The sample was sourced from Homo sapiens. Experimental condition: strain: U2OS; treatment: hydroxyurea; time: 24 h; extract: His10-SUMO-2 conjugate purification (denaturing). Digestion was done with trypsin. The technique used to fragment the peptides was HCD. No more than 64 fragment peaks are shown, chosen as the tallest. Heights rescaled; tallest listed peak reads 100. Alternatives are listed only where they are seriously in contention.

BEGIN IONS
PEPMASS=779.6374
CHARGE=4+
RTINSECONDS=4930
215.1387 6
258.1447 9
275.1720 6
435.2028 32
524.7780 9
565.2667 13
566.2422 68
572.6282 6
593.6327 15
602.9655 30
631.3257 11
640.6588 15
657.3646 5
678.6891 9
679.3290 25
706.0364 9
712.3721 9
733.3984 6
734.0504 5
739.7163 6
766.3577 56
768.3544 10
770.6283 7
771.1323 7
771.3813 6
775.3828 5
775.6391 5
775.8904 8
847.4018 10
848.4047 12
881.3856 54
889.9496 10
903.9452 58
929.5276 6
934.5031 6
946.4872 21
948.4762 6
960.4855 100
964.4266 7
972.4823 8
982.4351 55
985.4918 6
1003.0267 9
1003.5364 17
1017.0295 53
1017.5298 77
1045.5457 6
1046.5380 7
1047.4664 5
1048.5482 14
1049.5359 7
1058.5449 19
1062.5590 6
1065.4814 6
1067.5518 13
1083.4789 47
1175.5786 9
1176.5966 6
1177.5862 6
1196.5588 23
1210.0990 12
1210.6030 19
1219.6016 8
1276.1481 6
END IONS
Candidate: SLGKRDLYDEAERC[+57.0215]LILTTDSIMC[+57.0215]QK [99%]
Modified residues: carbamidomethylation on C14 and carbamidomethylation on C24 | Formula: C130H219N37O45S3 | Backbone bonds with an ion: 16 of 25 | Species: Homo sapiens | Measured neutral mass: 3114.520 Da
Ion assignments: y2 (275.1720) | y3 (435.2028) | y4 (566.2422) | y5 (679.3290) | y6 (766.3577) | y7 (881.3856) | y8 (982.4351) | y9 (1083.4789) | y10 (1196.5588) | y24 3+ (972.4823) | b3 (258.1447) | b6 (657.3646) | b9 (1048.5482) | b9 2+ (524.7780) | b10 (1177.5862) | b14 2+ (847.4018) | b14 3+ (565.2667) | b15 2+ (903.9452) | b15 3+ (602.9655) | b16 2+ (960.4855) | b16 3+ (640.6588) | b17 2+ (1017.0295) | b18 2+ (1067.5518) | b20 2+ (1175.5786) | y8-H2O (964.4266) | y9-H2O (1065.4814) | b18-H2O 2+ (1058.5449) | b21-H2O 2+ (1210.0990) | b21-NH3 2+ (1210.6030) | precursor-NH3 4+ (775.3828) | int. LT (215.1387) | precursor-NH3 4+ 13C (775.6391) | precursor-NH3 4+ 13C2 (775.8904) | b17 2+ 13C (1017.5298)